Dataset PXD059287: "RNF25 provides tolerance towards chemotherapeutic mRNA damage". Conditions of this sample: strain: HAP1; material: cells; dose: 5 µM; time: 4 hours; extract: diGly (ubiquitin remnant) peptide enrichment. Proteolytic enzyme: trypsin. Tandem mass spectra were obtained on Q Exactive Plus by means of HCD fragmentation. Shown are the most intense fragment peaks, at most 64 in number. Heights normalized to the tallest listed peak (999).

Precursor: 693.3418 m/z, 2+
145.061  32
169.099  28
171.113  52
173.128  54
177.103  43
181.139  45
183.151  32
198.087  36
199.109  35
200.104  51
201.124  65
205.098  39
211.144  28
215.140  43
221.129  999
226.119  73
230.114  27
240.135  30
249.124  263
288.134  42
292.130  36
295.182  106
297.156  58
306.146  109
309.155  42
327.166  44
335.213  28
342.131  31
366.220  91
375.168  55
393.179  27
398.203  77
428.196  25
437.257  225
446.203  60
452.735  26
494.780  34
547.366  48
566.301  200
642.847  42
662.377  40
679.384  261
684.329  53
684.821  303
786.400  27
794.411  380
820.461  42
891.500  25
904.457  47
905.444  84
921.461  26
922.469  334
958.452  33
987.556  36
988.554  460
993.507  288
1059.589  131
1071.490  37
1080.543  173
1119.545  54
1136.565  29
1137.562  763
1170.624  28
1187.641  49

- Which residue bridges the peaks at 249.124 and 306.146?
  The observed gap, 57.022, agrees with the residue mass of glycine (G), 57.021.

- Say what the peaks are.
  y1 181.139 | y3 295.182 | y4 366.220 | y5 437.257 | y6 566.301 | y7 679.384 | y8 794.411 | y9 922.469 | y10 993.507 | y11 1080.543 | y12 1137.562 | b2 249.124 | b3 306.146 | b4 393.179 | y9-H2O 904.457 | y9-NH3 905.444 | y9-H2O++ 452.735 | y12-H2O 1119.545 | b3-H2O 288.134 | b4-H2O 375.168 | b5-H2O 446.203 | a2 221.129 | internal-GS 145.061 | internal-FG-CO 177.103 | internal-AQ 200.104 | internal-FG 205.098 | internal-FGS 292.130

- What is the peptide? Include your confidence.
  TFGSAQDLEAAGGR(+6.02)
How sure: very high, 99%